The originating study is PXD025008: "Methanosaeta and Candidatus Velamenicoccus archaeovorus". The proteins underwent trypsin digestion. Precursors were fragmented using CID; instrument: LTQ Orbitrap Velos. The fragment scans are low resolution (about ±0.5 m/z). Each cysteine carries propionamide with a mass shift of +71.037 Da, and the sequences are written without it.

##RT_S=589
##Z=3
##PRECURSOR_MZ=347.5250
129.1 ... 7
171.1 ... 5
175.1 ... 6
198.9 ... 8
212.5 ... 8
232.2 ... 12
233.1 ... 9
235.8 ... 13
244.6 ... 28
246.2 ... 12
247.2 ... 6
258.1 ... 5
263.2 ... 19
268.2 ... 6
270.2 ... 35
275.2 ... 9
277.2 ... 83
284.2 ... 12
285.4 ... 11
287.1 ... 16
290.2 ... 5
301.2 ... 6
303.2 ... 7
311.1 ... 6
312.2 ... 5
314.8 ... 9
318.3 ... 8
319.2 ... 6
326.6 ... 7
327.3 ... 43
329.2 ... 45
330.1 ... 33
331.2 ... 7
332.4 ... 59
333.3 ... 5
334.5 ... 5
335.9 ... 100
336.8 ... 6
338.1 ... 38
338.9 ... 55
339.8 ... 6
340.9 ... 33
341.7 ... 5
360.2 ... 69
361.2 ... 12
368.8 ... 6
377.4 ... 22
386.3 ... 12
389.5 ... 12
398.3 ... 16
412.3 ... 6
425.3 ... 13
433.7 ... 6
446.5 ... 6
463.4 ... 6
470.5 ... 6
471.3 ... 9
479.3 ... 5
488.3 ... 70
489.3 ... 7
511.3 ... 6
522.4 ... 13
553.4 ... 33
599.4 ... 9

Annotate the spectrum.
175.1 -> y1; 246.2 -> y2; 360.2 -> y3; 488.3 -> y4; 244.6 -> y4 2+; 386.3 -> y7 2+; 270.2 -> b2; 327.3 -> b3; 553.4 -> b5; 277.2 -> b5 2+; 398.3 -> b7 2+; 471.3 -> y4-NH3; 599.4 -> y5-H2O; 377.4 -> y7-H2O 2+; 332.4 -> b6-H2O 2+; 389.5 -> b7-H2O 2+; 129.1 -> a1; 361.2 -> y3 isotope; 489.3 -> y4 isotope

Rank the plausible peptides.
1) RLGPEQNAR (99%)

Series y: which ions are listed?
y1, y2, y3, y4 and y7.

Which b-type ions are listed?
b2, b3, b5 and b7.